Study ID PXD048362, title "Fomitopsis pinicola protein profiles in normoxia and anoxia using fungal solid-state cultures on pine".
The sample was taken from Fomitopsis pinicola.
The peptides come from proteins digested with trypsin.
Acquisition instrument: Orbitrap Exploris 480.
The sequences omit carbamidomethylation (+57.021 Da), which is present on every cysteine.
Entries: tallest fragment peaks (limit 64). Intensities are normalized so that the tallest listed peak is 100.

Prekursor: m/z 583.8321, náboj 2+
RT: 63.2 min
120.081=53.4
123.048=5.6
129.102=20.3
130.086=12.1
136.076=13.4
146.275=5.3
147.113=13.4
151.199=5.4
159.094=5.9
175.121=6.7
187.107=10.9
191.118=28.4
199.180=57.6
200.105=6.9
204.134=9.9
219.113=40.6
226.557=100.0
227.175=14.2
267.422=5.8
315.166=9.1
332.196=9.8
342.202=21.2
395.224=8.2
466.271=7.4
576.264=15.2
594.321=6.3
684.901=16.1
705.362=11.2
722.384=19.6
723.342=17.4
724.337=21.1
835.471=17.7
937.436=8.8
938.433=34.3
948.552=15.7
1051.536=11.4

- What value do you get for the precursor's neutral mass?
  From (m/z − 1.00728) × 2 we get 1165.650 Da.

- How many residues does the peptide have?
  Length: 10 residues.

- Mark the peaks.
  147.113 y_1
395.224 y_3
466.271 y_4
594.321 y_5
722.384 y_6
835.471 y_7
948.552 y_8
219.113 b_2
332.196 b_3
129.102 y_1-H2O
130.086 y_1-NH3
705.362 y_6-NH3
191.118 a_2
120.081 immonium F

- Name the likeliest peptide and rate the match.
  - FALIQQATFK | 0.99

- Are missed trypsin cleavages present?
  No missed sites.